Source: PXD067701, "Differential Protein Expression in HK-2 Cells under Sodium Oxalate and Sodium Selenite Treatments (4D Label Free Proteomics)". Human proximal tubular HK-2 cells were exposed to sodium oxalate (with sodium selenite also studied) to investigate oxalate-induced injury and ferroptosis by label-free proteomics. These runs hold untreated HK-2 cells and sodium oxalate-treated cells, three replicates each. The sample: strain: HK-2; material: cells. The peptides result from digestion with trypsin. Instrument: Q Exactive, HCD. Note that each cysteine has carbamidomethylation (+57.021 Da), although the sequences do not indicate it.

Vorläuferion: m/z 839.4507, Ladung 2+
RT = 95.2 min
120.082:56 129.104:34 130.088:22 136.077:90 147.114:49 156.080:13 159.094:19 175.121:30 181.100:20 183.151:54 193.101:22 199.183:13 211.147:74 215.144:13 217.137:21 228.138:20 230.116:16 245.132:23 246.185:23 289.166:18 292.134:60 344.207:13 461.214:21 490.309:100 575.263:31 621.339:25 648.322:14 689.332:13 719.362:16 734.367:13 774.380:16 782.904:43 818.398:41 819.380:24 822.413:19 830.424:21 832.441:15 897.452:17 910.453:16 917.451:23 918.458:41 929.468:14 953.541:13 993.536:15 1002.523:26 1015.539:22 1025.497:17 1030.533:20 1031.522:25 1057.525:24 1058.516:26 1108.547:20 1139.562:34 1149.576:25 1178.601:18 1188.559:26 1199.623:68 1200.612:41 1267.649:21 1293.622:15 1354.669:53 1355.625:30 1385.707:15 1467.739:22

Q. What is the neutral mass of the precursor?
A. Take the m/z, subtract 1.00728, multiply what remains by 2, and you get 1676.887 Da.

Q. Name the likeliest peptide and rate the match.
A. LPLSQNQEFMPFVK
Match probability: 0.99

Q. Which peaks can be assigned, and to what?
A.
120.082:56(F immonium) 129.104:34(y1-H2O) 130.088:22(y1-NH3) 136.077:90(?) 147.114:49(y1) 156.080:13(?) 159.094:19(?) 175.121:30(?) 181.100:20(?) 183.151:54(a2) 193.101:22(?) 199.183:13(?) 211.147:74(b2) 215.144:13(?) 217.137:21(?) 228.138:20(?) 230.116:16(?) 245.132:23(?) 246.185:23(y2) 289.166:18(?) 292.134:60(?) 344.207:13(?) 461.214:21(?) 490.309:100(y4) 575.263:31(?) 621.339:25(y5) 648.322:14(?) 689.332:13(?) 719.362:16(?) 734.367:13(y12++) 774.380:16(y13-NH3++) 782.904:43(y13++) 818.398:41(?) 819.380:24(?) 822.413:19(?) 830.424:21(precursor-H2O++) 832.441:15(?) 897.452:17(y7) 910.453:16(b8) 917.451:23(?) 918.458:41(?) 929.468:14(?) 953.541:13(?) 993.536:15(?) 1002.523:26(?) 1015.539:22(?) 1025.497:17(y8) 1030.533:20(?) 1031.522:25(?) 1057.525:24(b9) 1058.516:26(?) 1108.547:20(?) 1139.562:34(y9) 1149.576:25(?) 1178.601:18(?) 1188.559:26(b10) 1199.623:68(?) 1200.612:41(?) 1267.649:21(?) 1293.622:15(?) 1354.669:53(y11) 1355.625:30(?) 1385.707:15(?) 1467.739:22(y12)

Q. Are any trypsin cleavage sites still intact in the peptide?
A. No missed cleavages.

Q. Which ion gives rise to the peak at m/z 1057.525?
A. The m/z 1057.525 peak is b9, meaning the first 9 residues (LPLSQNQEF), charge 1+.

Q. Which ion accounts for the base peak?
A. m/z 490.309 is labelled y4, which refers to the last 4 residues (PFVK), charge 1+.

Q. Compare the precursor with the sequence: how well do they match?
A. Theoretical m/z 839.4371; mass error +16.2 ppm.